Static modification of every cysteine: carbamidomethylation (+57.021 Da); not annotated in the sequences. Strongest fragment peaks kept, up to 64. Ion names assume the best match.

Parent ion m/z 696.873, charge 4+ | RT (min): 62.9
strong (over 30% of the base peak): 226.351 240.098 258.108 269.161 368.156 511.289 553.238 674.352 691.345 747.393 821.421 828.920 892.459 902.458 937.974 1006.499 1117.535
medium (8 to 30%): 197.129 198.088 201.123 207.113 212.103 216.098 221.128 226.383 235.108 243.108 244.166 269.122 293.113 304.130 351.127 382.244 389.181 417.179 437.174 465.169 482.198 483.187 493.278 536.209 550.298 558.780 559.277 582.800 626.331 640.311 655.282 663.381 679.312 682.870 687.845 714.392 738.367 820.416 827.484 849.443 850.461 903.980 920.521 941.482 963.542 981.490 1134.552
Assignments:
207.113: a2
235.108: b2
244.166: y2
304.130: b3-H2O
714.392: y6
827.484: y7
903.980: y17^2
Best match: FSSFVPVTIPHATTANTSVLGYHIPK (low)
Measured neutral mass: 2783.463 Da

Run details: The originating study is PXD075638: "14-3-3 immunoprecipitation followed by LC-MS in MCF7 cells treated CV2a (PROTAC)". The sample was taken from Homo sapiens. Sample details: strain: MCF7; material: cells; extract: pan-14-3-3 immunoprecipitation. Digest: trypsin. Spectra were acquired by HCD fragmentation; the instrument was Orbitrap Exploris 480.